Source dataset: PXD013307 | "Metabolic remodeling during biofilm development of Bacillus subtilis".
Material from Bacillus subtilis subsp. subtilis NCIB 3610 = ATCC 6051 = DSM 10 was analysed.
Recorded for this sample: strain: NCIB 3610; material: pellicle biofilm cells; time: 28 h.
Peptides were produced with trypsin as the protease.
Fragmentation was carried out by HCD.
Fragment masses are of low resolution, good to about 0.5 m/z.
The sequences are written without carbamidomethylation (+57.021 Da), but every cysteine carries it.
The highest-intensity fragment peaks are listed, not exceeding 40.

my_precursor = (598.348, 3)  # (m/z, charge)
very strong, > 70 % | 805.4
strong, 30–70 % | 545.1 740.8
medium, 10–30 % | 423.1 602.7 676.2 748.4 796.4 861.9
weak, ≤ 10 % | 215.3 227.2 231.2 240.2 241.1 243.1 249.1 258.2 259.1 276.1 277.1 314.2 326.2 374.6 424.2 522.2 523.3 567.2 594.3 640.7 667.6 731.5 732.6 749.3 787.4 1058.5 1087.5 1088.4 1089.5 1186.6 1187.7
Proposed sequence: AIITDTGGILSHAAIIAR, weak, 60%
Measured neutral mass: 1792.022 Da
Assignments: 748.4 [y15++]; 796.4 [y16-H2O++ or y16-NH3++]; 805.4 [y16++]; 861.9 [y17++]